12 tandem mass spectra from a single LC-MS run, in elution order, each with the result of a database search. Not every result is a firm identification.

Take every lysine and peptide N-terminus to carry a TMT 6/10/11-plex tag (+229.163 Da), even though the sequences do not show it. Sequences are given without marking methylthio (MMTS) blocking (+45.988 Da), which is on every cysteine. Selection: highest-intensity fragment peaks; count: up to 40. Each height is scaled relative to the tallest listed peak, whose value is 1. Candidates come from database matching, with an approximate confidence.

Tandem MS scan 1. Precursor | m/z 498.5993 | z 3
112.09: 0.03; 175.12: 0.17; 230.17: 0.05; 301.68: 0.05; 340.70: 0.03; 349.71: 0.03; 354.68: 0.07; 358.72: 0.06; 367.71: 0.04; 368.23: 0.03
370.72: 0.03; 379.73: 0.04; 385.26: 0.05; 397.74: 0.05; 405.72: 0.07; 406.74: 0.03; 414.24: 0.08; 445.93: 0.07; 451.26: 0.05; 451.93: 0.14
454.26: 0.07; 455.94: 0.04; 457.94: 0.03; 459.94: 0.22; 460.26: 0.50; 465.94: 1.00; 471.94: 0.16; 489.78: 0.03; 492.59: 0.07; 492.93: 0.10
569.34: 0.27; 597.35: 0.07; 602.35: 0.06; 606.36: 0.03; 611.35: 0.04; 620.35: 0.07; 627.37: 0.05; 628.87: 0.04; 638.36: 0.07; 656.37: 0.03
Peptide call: TRDRS[Phospho]PSPLR (confidence 0.98)
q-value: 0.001 | Protein: Calcium-regulated heat stable protein 1 (Carhsp1, Q9CR86)
Peak assignments: 175.12: y1 | 385.26: y3 | 569.34: y5 | 602.35: b3 | 301.68: b3^2 | 379.73: b4^2 | 368.23: y3-17 | 638.36: y6-98 | 397.74: y7-98^2 | 370.72: b4-18^2 | 414.24: b5-98^2 | 611.35: b9-98^2 | 465.94: p-98^3 | 492.59: p-18^3 | 492.93: p-17^3 | 112.09: immonium R-17 | 230.17: tag ion

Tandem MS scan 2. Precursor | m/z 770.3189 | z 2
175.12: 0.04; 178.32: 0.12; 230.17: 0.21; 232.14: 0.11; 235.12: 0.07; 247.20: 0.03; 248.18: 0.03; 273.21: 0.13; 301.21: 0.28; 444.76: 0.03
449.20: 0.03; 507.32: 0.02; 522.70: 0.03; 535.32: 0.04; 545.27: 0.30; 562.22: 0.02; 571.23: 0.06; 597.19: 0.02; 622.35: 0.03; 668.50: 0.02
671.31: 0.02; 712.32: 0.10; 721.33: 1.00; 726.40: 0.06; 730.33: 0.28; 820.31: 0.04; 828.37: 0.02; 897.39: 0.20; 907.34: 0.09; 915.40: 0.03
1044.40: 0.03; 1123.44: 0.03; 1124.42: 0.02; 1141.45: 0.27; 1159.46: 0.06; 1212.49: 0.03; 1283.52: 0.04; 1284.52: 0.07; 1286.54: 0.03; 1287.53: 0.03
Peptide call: APHSCGS[Phospho]PSEGR (confidence 0.98)
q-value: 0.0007 | Protein: Tensin-2 (Tns2, Q8CGB6)
Peak assignments: 175.12: y1 | 232.14: y2 | 545.27: y5 | 301.21: b1 | 535.32: b3 | 622.35: b4 | 828.37: b6 | 671.31: y7-98 | 820.31: y8-98 | 907.34: y9-98 | 1044.40: y10-98 | 522.70: y10-98^2 | 1141.45: y11-98 | 571.23: y11-98^2 | 897.39: b7-98 | 449.20: b7-98^2 | 273.21: a1 | 507.32: a3 | 721.33: p-98^2 | 235.12: PH internal | 230.17: tag ion

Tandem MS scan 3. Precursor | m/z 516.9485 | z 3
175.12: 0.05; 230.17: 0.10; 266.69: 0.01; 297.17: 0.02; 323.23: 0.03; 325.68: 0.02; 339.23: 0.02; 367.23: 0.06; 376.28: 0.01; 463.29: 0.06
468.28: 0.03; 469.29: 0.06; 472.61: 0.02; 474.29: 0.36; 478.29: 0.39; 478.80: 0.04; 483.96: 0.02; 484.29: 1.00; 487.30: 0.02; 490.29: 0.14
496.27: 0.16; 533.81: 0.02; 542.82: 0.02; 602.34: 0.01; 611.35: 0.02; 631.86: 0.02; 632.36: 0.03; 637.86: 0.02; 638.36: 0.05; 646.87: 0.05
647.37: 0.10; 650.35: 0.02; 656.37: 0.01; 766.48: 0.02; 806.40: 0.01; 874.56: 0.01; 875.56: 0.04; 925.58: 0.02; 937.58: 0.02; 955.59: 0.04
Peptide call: HEPGSS[Phospho]LKR (confidence 0.50); or HEPGS[Phospho]SLKR (confidence 0.45)
The doubt is over which residue is modified.
Peak assignments (best match): 175.12: y1 | 266.69: y2^2 | 323.23: y3^2 | 367.23: b1 | 496.27: b2 | 297.17: b3^2 | 650.35: b4 | 325.68: b4^2 | 955.59: y7-98 | 542.82: y8-98^2 | 806.40: b6-98 | 339.23: a1 | 468.28: a2 | 484.29: p-98^3 | 230.17: tag ion

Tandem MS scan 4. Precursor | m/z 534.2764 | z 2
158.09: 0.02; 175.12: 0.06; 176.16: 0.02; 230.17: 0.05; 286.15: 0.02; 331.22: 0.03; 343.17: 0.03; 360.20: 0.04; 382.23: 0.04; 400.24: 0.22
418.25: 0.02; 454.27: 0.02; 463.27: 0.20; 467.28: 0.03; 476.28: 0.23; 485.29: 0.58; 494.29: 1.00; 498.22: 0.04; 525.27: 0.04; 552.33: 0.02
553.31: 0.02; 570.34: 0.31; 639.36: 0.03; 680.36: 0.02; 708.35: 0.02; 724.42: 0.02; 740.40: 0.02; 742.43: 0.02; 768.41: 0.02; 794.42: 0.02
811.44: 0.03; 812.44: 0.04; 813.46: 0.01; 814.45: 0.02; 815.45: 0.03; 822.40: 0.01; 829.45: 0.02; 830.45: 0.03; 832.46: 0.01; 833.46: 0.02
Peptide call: TS[Phospho]PLGGAR (confidence 0.99)
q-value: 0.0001 | Protein: Proline rich basic protein 1 (Prob1, A0A087WR45)
Peak assignments: 175.12: y1 | 360.20: y4 | 570.34: y6 | 331.22: b1 | 498.22: b2 | 708.35: b4 | 822.40: b6 | 158.09: y1-17 | 286.15: y3-17 | 343.17: y4-17 | 553.31: y6-17 | 639.36: y7-98 | 400.24: b2-98 | 724.42: b6-98 | 680.36: a4 | 485.29: p-98^2 | 525.27: p-18^2 | 230.17: tag ion

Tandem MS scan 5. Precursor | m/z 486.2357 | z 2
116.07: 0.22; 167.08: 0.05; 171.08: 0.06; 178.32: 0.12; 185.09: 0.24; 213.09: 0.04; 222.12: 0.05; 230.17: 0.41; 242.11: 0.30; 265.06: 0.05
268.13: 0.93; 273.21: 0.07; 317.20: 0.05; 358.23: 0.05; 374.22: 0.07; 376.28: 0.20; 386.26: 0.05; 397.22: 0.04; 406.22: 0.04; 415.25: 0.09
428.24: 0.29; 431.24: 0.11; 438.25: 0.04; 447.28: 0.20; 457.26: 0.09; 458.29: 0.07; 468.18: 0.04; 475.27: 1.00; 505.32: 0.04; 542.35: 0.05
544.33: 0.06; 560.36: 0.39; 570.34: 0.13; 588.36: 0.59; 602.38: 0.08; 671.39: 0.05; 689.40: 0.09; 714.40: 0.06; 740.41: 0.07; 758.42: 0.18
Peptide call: SGTITS[Phospho]P (confidence 0.99)
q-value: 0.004
Peak assignments: 116.07: y1 | 317.20: b1 | 374.22: b2 | 475.27: b3 | 588.36: b4 | 689.40: b5 | 185.09: y2-98 | 265.06: y2-18 | 457.26: b3-18 | 570.34: b4-18 | 671.39: b5-18 | 758.42: b6-98 | 447.28: a3 | 560.36: a4 | 230.17: tag ion

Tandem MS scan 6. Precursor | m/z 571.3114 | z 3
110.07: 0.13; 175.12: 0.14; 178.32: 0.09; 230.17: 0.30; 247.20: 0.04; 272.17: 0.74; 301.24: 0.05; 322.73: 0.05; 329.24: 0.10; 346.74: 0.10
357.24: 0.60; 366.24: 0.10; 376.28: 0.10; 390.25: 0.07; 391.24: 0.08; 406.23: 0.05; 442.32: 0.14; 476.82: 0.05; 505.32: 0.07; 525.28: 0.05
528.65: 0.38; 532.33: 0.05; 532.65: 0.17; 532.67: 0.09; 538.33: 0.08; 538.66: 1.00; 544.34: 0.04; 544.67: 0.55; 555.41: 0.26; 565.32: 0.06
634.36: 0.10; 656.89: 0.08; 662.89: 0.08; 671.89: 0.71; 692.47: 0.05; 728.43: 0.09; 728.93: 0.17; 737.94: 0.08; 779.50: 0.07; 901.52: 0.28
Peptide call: VLLHSPGRPSS[Phospho]PR (confidence 0.98)
Protein: PDZ and LIM domain protein 2 (Pdlim2, Q8R1G6)
Peak assignments: 175.12: y1 | 272.17: y2 | 329.24: b1 | 442.32: b2 | 555.41: b3 | 692.47: b4 | 346.74: b4^2 | 779.50: b5 | 390.25: b5^2 | 525.28: y5-98 | 671.89: b11-98^2 | 301.24: a1 | 538.66: p-98^3 | 110.07: immonium H | 230.17: tag ion

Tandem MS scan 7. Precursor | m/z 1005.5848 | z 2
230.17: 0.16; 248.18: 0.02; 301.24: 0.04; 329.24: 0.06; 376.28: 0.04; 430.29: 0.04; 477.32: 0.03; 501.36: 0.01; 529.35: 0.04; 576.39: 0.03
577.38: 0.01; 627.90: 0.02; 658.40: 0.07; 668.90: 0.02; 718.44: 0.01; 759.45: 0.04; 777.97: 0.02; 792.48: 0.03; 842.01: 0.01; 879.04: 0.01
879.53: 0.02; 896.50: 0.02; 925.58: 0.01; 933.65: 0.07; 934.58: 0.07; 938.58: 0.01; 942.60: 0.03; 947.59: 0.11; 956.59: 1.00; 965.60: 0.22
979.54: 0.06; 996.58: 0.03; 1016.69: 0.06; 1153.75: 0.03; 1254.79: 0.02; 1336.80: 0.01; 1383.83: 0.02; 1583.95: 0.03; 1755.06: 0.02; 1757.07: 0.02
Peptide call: VTVETHT[Phospho]KVTK (confidence 0.99)
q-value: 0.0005 | Protein: Titin (Ttn, A2ASS6)
Peak assignments: 376.28: y1 | 477.32: y2 | 576.39: y3 | 933.65: y4 | 329.24: b1 | 430.29: b2 | 529.35: b3 | 658.40: b4 | 759.45: b5 | 896.50: b6 | 1016.69: y5-98 | 1153.75: y6-98 | 577.38: y6-98^2 | 1254.79: y7-98 | 627.90: y7-98^2 | 1383.83: y8-98 | 1583.95: y10-98 | 792.48: y10-98^2 | 979.54: b7-98 | 1336.80: b8-98 | 668.90: b8-98^2 | 718.44: b9-98^2 | 301.24: a1 | 501.36: a3 | 956.59: p-98^2 | 996.58: p-18^2 | 230.17: tag ion

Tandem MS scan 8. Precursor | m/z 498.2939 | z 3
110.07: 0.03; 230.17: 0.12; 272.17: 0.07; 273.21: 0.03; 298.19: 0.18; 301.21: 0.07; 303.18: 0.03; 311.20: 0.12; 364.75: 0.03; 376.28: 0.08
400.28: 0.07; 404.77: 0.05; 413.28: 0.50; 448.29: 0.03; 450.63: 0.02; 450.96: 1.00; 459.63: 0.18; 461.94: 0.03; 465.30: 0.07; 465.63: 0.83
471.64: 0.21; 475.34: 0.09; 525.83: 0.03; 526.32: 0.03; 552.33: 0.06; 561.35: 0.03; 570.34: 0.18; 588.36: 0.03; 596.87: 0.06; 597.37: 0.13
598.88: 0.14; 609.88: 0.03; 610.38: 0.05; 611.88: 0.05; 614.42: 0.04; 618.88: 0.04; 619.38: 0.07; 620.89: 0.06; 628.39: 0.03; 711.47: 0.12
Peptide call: AVTS[Phospho]PPRVK (confidence 0.80); or AVT[Phospho]SPPRVK (confidence 0.15)
The doubt is over which residue is modified.
Protein: Titin (Ttn, A2ASS6)
Peak assignments (best match): 376.28: y1 | 475.34: y2 | 364.75: y4^2 | 413.28: y5^2 | 301.21: b1 | 400.28: b2 | 614.42: y3-17 | 711.47: y4-17 | 404.77: y5-17^2 | 570.34: b4-98 | 273.21: a1 | 465.63: p-98^3 | 230.17: tag ion

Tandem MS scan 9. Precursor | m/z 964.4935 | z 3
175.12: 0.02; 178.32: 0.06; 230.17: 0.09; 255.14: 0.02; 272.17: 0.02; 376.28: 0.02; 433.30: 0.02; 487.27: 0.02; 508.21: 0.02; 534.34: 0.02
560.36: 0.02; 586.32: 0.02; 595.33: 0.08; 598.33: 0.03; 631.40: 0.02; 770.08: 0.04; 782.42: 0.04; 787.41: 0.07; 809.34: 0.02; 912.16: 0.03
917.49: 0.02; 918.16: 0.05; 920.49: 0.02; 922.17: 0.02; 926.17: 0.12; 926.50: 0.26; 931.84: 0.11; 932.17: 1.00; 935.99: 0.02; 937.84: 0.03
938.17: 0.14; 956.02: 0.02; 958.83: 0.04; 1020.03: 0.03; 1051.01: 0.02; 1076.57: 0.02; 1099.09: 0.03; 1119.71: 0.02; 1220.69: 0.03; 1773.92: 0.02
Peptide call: AADRLPNLAS[Phospho]PSAEGPPRPSPGTAPR (confidence 0.85)
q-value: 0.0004 | Protein: Target of Myb1 membrane trafficking protein (Tom1, O88746)
Peak assignments: 175.12: y1 | 272.17: y2 | 598.33: y6 | 782.42: y8 | 595.33: y12^2 | 487.27: b3 | 787.41: b13^2 | 255.14: y2-17 | 586.32: y12-18^2 | 1220.69: b10-98 | 931.84: p-98^3 | 230.17: tag ion

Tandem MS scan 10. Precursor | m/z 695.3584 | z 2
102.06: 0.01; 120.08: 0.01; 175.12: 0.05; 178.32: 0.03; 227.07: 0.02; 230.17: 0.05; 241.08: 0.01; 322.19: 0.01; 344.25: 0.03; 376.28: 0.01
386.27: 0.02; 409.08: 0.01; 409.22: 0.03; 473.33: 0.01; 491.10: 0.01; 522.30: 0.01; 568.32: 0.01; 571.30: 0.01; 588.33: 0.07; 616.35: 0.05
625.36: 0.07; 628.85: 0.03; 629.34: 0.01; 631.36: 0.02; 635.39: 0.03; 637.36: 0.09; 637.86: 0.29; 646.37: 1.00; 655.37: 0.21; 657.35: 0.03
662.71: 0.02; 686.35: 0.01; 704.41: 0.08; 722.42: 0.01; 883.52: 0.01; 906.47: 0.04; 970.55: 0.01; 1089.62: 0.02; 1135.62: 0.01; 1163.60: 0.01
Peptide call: RSDS[Phospho]LLSFR (confidence 0.99)
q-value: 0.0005 | Protein: Cdc42 effector protein 1 (Cdc42ep1, Q91W92)
Peak assignments: 175.12: y1 | 322.19: y2 | 409.22: y3 | 522.30: y4 | 635.39: y5 | 386.27: b1 | 588.33: b3 | 704.41: y6-98 | 906.47: y8-98 | 571.30: b3-17 | 657.35: b4-98 | 883.52: b6-98 | 970.55: b7-98 | 646.37: p-98^2 | 686.35: p-18^2 | 120.08: immonium F | 230.17: tag ion

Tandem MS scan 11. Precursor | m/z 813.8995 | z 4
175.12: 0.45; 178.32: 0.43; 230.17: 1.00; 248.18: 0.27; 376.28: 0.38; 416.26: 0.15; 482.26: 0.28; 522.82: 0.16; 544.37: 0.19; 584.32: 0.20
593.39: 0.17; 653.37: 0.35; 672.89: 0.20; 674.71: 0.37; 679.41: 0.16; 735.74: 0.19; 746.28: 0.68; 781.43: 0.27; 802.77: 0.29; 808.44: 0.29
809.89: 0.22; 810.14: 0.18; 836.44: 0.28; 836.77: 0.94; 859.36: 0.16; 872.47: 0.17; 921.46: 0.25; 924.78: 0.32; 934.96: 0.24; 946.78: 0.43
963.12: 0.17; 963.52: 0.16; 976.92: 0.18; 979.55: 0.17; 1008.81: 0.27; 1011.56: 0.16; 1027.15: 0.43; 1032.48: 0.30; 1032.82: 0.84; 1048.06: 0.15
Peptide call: HDCDLLREQYEEEQESKAELQR (confidence 0.60)
Peak assignments: 175.12: y1 | 416.26: y3 | 836.44: y18^3 | 482.26: b2 | 746.28: b4 | 859.36: b5 | 230.17: tag ion

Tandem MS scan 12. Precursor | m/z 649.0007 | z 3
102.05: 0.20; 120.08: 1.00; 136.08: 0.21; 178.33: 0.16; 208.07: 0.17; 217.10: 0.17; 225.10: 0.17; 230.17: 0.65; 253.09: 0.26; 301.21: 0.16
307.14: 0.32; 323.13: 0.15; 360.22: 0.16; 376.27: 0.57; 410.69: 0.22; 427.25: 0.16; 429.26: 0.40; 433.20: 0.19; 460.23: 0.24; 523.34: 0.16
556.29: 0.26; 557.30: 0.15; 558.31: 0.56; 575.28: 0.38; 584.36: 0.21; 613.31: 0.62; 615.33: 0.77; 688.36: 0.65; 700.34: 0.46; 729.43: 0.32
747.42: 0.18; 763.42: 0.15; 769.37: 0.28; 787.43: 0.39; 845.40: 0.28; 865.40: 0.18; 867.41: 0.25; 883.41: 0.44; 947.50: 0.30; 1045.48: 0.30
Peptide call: TIS[Phospho]AYAELVISPSER (confidence 0.80); or T[Phospho]ISAYAELVISPSER (confidence 0.05)
The doubt is over which residue is modified.
Protein: Titin (Ttn, A2ASS6)
Peak assignments (best match): 575.28: y5 | 688.36: y6 | 787.43: y7 | 845.40: b5 | 1045.48: b7 | 584.36: b4-98 | 747.42: b5-98 | 947.50: b7-98 | 102.05: immonium E | 136.08: immonium Y | 230.17: tag ion

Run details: The sample was prepared from Mus musculus. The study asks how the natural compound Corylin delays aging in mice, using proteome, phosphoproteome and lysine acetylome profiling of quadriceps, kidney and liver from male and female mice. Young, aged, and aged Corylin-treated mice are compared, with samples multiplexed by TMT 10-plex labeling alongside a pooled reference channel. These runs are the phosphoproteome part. Sample details: strain: C57BL/6J; material: quadriceps muscle; extract: TiO2 phosphopeptide enrichment (acetyl-lysine flow-through); sex: male; mixed groups: young, aged, aged + Corylin, pooled reference. Digested with trypsin. Instrument: Orbitrap Fusion Lumos.